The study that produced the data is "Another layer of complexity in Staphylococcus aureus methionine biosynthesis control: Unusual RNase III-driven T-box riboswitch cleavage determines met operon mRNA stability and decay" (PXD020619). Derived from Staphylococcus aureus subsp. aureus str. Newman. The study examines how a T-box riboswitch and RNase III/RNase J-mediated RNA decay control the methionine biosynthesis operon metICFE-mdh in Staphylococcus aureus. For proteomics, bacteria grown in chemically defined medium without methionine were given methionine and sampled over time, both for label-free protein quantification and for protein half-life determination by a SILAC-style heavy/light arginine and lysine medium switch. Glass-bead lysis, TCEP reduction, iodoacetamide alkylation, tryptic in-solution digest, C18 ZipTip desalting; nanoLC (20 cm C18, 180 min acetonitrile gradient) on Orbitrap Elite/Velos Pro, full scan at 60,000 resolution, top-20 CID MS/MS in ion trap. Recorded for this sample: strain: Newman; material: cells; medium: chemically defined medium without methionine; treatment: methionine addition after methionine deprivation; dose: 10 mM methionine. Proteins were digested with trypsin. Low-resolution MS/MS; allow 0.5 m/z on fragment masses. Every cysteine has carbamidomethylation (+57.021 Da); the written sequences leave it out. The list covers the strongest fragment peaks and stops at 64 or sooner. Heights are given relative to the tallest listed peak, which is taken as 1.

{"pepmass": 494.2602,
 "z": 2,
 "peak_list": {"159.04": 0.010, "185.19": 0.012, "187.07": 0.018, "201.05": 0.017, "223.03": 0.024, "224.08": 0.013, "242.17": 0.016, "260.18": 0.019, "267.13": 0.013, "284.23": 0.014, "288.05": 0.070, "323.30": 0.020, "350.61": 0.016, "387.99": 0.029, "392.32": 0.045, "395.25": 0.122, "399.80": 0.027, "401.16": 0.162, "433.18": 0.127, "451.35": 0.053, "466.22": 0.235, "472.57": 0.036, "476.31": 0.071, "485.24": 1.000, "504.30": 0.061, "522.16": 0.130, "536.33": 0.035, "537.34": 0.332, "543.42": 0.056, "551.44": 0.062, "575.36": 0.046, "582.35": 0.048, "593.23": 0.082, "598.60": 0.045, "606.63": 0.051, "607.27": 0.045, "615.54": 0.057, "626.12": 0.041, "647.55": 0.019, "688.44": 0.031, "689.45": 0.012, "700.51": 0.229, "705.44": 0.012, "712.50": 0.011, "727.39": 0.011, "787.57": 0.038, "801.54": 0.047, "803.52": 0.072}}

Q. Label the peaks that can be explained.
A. 395.25 (y3 +PLR(+10)); 466.22 (y4 +A); 537.34 (y5 +A); 700.51 (y6 +Y); 801.54 (y7 +T); 401.16 (y7++); 288.05 (b3 +DAT); 451.35 (b4 +Y); 522.16 (b5 +A); 593.23 (b6 +A); 803.52 (b8 +PL); 433.18 (b4-H2O); 504.30 (b5-H2O); 575.36 (b6-H2O); 485.24 (precursor-H2O++)

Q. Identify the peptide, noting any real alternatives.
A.
1) DATYAAPLR(+10) - almost certain, 99%

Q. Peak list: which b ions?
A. b3, b4, b5, b6 and b8.

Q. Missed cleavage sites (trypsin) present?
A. There are none.